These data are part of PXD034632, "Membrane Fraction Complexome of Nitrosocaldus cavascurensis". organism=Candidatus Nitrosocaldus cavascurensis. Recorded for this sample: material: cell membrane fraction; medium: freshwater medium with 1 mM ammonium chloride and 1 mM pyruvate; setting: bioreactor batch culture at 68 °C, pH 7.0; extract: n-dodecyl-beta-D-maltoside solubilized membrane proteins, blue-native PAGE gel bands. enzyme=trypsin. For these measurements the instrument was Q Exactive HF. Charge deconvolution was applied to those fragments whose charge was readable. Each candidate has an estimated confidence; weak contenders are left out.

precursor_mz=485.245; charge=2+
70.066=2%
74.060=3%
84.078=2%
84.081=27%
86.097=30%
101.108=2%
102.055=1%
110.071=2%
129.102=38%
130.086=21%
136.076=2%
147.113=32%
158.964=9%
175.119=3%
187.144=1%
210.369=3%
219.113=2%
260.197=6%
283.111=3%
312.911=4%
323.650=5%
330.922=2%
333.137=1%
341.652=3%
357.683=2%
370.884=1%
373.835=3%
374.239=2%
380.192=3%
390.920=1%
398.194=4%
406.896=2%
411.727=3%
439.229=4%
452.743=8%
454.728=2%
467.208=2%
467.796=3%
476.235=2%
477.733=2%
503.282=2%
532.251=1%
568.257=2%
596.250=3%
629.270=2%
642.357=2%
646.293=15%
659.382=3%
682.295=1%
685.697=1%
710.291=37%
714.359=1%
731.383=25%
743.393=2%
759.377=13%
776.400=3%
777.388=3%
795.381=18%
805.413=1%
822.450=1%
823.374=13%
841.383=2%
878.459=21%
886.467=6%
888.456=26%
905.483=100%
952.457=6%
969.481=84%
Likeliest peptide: M(+15.99)YRENLK
Est. probability: 99%
Other possibilities: none
Theoretical neutral mass: 968.4750 Da | Protein: Putative cytochrome oxidase assembly protein (ctaA, A0A2K5ASX1) | Location: 142-148 | Neutral mass: 968.475 Da
What each peak is: 147.11 [y1], 260.20 [y2], 374.24 [y3], 503.28 [y4], 659.38 [y5], 822.45 [y6], 411.73 [y6++], 467.21 [b3], 596.25 [b4], 710.29 [b5], 823.37 [b6], 129.10 [y1-H2O], 130.09 [y1-NH3], 642.36 [y5-NH3], 805.41 [y6-NH3], 532.25 [b4-CH4SO], 646.29 [b5-CH4SO], 759.38 [b6-CH4SO], 283.11 [a2], 568.26 [a4], 682.30 [a5], 795.38 [a6], 476.24 [prec-H2O++], 969.48 [prec], 84.08 [immonium K-NH3], 86.10 [immonium L/I], 101.11 [immonium K], 102.06 [immonium E], 136.08 [immonium Y]